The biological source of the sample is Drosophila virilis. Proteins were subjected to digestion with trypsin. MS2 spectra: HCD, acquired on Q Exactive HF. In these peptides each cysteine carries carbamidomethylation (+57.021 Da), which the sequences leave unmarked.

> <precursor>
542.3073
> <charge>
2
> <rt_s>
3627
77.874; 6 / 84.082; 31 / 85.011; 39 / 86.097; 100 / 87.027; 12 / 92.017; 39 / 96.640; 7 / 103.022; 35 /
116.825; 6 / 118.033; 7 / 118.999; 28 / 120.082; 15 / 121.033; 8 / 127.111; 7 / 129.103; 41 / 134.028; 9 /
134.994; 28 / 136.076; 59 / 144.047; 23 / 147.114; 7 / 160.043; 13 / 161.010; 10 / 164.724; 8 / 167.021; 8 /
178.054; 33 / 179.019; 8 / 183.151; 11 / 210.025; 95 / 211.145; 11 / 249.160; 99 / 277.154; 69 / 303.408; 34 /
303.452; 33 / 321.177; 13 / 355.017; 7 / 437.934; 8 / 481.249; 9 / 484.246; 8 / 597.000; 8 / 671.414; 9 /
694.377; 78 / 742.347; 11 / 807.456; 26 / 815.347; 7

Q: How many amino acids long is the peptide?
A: 9 residues in total.

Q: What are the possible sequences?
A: LYIPLYSSK
Certainty: secure, 98%

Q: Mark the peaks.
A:
L/I immonium 86.097
a2+ 249.160
y6+ 694.377
b2+ 277.154
Y immonium 136.076
y1-H2O+ 129.103
K-NH3 immonium 84.082
y7+ 807.456
y3+ 321.177
internal IP 211.145
internal IP-CO 183.151
y4+ 484.246
y1+ 147.114